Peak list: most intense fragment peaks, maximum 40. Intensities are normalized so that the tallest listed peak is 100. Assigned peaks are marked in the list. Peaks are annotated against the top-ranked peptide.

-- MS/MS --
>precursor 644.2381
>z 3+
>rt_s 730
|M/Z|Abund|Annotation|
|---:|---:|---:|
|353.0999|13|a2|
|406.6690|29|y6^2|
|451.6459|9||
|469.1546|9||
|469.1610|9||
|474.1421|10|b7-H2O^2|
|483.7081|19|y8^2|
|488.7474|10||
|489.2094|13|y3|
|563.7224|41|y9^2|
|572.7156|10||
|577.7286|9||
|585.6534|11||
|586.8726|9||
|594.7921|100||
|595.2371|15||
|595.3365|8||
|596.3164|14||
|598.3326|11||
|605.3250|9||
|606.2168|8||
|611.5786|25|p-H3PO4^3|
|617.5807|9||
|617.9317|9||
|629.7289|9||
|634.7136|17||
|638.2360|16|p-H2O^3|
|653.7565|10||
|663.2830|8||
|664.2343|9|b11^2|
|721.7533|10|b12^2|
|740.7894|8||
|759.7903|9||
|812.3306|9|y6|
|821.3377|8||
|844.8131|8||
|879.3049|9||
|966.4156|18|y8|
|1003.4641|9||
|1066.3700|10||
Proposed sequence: HY[Phospho]AHTDC[Carbamidomethyl]PGHADY[Phospho]VK
How sure: 80%
Other candidates: HYAHT[Phospho]DC[Carbamidomethyl]PGHADY[Phospho]VK - 10%
These differ only in where the modification sits.
Protein match: Elongation factor Tu, mitochondrial (TUFM, P49411); Position in protein: 124-138; Measured neutral mass: 1929.692 Da

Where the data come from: The sample was prepared from Homo sapiens. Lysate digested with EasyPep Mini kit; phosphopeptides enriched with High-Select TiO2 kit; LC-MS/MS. Conditions of this sample: strain: HEK293T; material: cell lysate; extract: TiO2 phosphopeptide enrichment. Enzyme: trypsin.